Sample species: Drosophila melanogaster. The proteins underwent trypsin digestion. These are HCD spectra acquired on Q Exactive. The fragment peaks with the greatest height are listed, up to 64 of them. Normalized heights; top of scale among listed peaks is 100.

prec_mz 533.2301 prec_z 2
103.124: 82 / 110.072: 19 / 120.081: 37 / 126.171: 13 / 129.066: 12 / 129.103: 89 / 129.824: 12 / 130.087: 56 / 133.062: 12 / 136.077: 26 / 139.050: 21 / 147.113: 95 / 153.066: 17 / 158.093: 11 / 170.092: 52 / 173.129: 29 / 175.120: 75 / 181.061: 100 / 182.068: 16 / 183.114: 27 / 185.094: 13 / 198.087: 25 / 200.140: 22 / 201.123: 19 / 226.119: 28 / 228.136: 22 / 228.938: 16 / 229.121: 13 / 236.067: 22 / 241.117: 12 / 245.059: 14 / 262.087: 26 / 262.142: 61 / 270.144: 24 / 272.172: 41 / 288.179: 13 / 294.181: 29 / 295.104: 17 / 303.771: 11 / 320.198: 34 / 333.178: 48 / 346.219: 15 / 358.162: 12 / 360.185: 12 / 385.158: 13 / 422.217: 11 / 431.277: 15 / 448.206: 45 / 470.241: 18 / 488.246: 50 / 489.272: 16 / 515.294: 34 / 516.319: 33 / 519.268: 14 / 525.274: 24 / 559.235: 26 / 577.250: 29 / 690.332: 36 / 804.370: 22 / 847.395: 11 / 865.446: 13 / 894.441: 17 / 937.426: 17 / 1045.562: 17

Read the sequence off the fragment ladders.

From precursor m/z 533.2301 and charge 2+, the neutral mass comes to 1064.446 Da.

Series: y; read from: C-terminus; start: water plus a proton (19.018):
y1 147.113: +128.095 = K
y2 262.142: +115.029 = D
y3 333.178: +71.036 = A
y4 448.206: +115.028 = D
y5 577.250: +129.044 = E
y6 690.332: +113.082 = L/I
y7 804.370: +114.038 = N
What remains between the final y ion and the whole peptide (MH+)? 261.08 = a mass that would fit C(+57.02) + T, or M(+15.99) + N

Partial sequence: (261.08 Da)NLEDADK. Leu and Ile weigh the same, so both are written L.

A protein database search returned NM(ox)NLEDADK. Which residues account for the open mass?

- NM(ox): calculated 261.078, observed 261.08
The whole peptide comes to 1064.444 Da, against 1064.446 measured.

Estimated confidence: 99%
Peaks accounted for: 129.103 (y1-H2O); 130.087 (y1-NH3); 147.113 (y1); 198.087 (b2-CH4SO); 245.059 (b2-NH3); 262.087 (b2); 262.142 (y2); 333.178 (y3); 358.162 (LED internal); 448.206 (y4); 559.235 (y5-H2O); 577.250 (y5); 690.332 (y6); 804.370 (y7)